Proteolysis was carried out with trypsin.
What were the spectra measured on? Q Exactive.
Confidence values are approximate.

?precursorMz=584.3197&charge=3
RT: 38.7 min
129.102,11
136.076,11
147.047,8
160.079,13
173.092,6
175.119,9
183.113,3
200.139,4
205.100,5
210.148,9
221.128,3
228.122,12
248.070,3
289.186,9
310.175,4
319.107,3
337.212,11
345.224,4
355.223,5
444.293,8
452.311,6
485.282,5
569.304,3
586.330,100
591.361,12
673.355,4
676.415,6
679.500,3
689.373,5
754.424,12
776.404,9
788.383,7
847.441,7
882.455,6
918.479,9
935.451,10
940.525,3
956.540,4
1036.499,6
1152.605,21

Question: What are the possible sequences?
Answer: TAINAKPDSVYFVVAR
ID confidence: 99%
Competing matches: none close

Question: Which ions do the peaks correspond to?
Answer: immonium Y 136.076, b2 173.092, y1 175.119, y3 345.224, y4 444.293, y5 591.361, y6 754.424, y8 940.525, y10 1152.605
Likely interfering peptide: MTFDSYLYK/2 at m/z 584.27, with y2 310.175, y5 673.355, y6 788.383, y7 935.451, y8 1036.499